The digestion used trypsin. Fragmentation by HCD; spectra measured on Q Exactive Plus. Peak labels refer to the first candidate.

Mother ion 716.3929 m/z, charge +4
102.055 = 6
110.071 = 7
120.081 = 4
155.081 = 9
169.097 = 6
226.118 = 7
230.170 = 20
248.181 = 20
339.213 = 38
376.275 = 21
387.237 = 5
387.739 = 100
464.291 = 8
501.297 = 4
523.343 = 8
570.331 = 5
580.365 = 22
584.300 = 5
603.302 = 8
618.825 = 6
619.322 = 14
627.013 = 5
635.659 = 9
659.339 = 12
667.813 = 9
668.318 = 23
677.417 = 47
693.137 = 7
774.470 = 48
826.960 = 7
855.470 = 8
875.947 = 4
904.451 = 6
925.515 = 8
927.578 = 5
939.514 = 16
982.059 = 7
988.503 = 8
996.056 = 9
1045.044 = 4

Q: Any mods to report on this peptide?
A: Affirmative: a TMT 6/10/11-plex tag on the N-terminus, a TMT 6/10/11-plex tag on K3, phosphorylation on S4 and a TMT 6/10/11-plex tag on K20.

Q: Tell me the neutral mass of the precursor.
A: First m/z − 1.00728, then × 4: 2861.542 Da.

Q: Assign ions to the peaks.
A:
- F immonium, 120.081
- GP internal, 155.081
- PA internal, 169.097
- GPA internal, 226.118
- intact tag, 230.170
- y4^2, 339.213
- y1, 376.275
- y5^2, 387.739
- b4-H3PO4^2, 464.291
- b2, 501.297
- y2, 523.343
- b6-H3PO4^2, 570.331
- y3, 580.365
- b11^3, 584.300
- b12^3, 603.302
- b6^2, 619.322
- b13^3, 635.659
- b14^3, 659.339
- y4, 677.417
- y5, 774.470
- b11-H3PO4^2, 826.960
- b12-H3PO4^2, 855.470
- b11^2, 875.947
- b12^2, 904.451
- b4-H3PO4, 927.578
- b14-H3PO4^2, 939.514
- b14^2, 988.503
- b15-H3PO4^2, 996.056
- b15^2, 1045.044

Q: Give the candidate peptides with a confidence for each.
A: [+229.1629]-RDK[+229.1629]S[+79.9663]PDGQSLQGPALPPGFK[+229.1629]
Estimated confidence: confident, 99%

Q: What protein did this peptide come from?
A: GPALPP motifs-containing protein 1 (gpalpp1, Q6DBU2), residues 105 to 124.

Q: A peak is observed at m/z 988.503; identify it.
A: The peak at m/z 988.503 is b14^2: the first 14 residues (RDKSPDGQSLQGPA), charge 2+.

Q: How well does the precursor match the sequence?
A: From the calculated m/z, 716.3925, an error of +0.5 ppm follows.

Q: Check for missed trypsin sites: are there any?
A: The chain stayed uncut after R1 and K3, which makes 2.